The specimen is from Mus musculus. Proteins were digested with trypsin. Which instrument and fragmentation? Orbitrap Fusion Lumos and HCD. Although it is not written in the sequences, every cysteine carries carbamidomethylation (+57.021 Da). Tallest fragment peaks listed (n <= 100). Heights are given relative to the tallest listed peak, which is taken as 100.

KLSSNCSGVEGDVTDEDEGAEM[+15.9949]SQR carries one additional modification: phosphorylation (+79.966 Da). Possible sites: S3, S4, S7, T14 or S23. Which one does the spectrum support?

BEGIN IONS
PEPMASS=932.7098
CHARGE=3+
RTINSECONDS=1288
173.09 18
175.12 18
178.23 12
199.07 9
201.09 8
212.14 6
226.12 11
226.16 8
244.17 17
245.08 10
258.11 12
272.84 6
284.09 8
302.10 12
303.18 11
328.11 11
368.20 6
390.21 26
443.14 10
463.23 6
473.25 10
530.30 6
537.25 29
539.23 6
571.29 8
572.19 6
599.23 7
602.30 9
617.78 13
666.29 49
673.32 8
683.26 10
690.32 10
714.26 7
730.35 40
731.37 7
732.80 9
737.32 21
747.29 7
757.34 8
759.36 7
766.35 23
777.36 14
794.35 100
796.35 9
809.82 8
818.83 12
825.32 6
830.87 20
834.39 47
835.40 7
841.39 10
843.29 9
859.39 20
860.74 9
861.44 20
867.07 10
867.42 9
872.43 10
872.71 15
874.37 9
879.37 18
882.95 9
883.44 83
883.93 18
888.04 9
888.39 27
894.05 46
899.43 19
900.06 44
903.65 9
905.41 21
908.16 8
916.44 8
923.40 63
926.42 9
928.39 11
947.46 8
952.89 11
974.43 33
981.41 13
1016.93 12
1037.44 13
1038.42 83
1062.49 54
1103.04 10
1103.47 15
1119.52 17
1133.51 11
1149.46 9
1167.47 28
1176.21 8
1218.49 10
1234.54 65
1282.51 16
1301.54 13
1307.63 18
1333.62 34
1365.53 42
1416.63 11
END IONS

Modification site T14, peptide KLSSNCSGVEGDVT[+79.9663]DEDEGAEM[+15.9949]SQR. When tested against b8 at 834.39, b10 at 1062.49 and b12 at 1234.54, the placement at T14 holds and the placement at S7 does not. The assignment to T14 agrees with y7 at 794.35, y8 at 923.40 and y9 at 1038.42, while the assignment to S23 does not. The fragment evidence, b8 at 834.39, b10 at 1062.49 and b12 at 1234.54, agrees with T14 but not with S4.

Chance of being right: 99%
Fragment ions:
  794.35 y7
  1038.42 y9
  1234.54 b12
  923.40 y8
  1062.49 b10
  666.29 y5
  834.39 b8
  1365.53 y12-H3PO4
  730.35 y7-CH4SO
  1333.62 b13
  974.43 y9-CH4SO
  537.25 y4
  1167.47 y10
  390.21 y3
  766.35 b15-H3PO4 2+
  737.32 y6
  830.87 b16-H3PO4 2+
  859.39 y8-CH4SO
  173.09 int(AE-CO)
  175.12 y1
  1119.52 b11
  1103.47 y10-CH4SO
  777.36 b7
  617.78 b12 2+
  981.41 b19-H3PO4 2+
  258.11 int(EGA)
  302.10 int(EGD)
  1016.93 b20-H3PO4 2+
  818.83 y15-H3PO4 2+
  952.89 b18-H3PO4 2+
  303.18 y2
  473.25 y4-CH4SO
  245.08 int(DE)
  690.32 b6
  683.26 y12-H3PO4 2+
  1218.49 y11-CH4SO
  1149.46 y10-H2O
  732.80 y13-H3PO4 2+
  201.09 int(AE)
  284.09 int(EGD-H2O)
  759.36 b7-H2O
  530.30 b5